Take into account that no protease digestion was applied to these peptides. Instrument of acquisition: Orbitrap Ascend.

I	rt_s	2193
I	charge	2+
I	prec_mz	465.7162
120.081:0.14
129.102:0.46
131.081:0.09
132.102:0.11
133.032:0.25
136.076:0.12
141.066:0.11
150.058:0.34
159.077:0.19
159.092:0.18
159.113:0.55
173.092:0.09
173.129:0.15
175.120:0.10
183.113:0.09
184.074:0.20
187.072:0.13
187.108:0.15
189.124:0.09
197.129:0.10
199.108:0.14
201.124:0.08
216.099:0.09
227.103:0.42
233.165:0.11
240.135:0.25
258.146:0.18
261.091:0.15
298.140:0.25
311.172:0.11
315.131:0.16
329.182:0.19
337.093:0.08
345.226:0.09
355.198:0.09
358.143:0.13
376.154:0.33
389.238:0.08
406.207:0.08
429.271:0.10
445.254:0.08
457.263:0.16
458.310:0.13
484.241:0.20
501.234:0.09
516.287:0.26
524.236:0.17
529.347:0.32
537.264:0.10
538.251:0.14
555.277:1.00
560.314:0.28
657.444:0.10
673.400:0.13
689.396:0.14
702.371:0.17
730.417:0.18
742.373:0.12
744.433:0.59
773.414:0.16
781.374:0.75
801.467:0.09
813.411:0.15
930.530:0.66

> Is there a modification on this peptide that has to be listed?
None to report.

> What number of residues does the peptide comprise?
Number of residues: 8.

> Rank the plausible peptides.
KEPEAPEM
Match probability: 0.99

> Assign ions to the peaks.
b5 = 555.277, b7 = 781.374, y1 = 150.058, y3 = 376.154, PEA internal = 298.140, b2-H2O = 240.135, b4 = 484.241, b2 = 258.146, PEAPE internal = 524.236, y2-H2O = 261.091, b5-NH3 = 538.251, y3-H2O = 358.143, b5-H2O = 537.264, b3 = 355.198